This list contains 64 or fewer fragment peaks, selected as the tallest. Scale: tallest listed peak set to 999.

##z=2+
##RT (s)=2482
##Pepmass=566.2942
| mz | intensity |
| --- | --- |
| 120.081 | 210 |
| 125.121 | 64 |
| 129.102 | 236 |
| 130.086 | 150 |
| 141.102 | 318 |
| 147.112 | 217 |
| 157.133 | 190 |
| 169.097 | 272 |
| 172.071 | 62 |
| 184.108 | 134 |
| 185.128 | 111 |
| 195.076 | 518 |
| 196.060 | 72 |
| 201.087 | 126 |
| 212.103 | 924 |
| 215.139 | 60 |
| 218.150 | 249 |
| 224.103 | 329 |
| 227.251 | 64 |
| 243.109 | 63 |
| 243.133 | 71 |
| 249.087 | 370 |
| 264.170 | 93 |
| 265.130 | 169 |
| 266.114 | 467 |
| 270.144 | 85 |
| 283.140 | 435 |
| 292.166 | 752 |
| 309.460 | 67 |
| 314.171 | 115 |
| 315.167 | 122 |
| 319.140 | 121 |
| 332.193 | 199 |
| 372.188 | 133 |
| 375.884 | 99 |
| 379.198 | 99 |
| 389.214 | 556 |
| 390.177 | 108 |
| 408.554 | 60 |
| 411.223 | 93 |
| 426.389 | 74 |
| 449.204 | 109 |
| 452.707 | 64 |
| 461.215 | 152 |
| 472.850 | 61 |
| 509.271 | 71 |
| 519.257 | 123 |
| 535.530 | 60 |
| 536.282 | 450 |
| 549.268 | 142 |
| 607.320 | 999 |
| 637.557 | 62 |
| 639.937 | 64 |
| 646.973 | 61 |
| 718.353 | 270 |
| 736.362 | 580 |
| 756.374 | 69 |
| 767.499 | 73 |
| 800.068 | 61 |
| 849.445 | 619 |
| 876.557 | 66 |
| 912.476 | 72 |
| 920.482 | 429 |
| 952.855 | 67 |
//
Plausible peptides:
- NPALEAFGNAK (prob. 99%)
PTMs: none
Formula: C50H78N14O16
Mass error: +1.6 ppm
Residues whose order the peaks leave open: none
Interpreted peaks:
* 607.320 = y6
* 212.103 = b2
* 849.445 = y8
* 736.362 = y7
* 389.214 = y4
* 195.076 = b2-NH3
* 266.114 = b3-NH3
* 536.282 = y5
* 283.140 = b3
* 920.482 = y9
* 141.102 = internal PA-CO
* 169.097 = internal PA
* 718.353 = y7-H2O
* 218.150 = y2
* 129.102 = y1-H2O
* 147.112 = y1
* 120.081 = Imm-F
* 332.193 = y3
* 157.133 = internal AL-CO
* 265.130 = b3-H2O
* 130.086 = y1-NH3
* 184.108 = a2
* 372.188 = y4-NH3
* 201.087 = internal EA
* 519.257 = y5-NH3
* 315.167 = y3-NH3
* 319.140 = internal FGN
* 314.171 = internal ALE
* 185.128 = internal AL
* 390.177 = internal AFGN
* 379.198 = b4-NH3
* 411.223 = internal PALE
* 243.133 = internal LE
* 509.271 = y10²⁺
* 243.109 = internal GNA
* 172.071 = internal GN
* 215.139 = internal LE-CO

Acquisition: organism=Homo sapiens. Sample conditions: clinical group: histologically normal; time: adult; material: heart; extract: basic reversed-phase peptide fractionation; method: basic reversed-phase fractionation, LTQ Orbitrap Elite; fraction: 07. Ion dissociation was performed by HCD.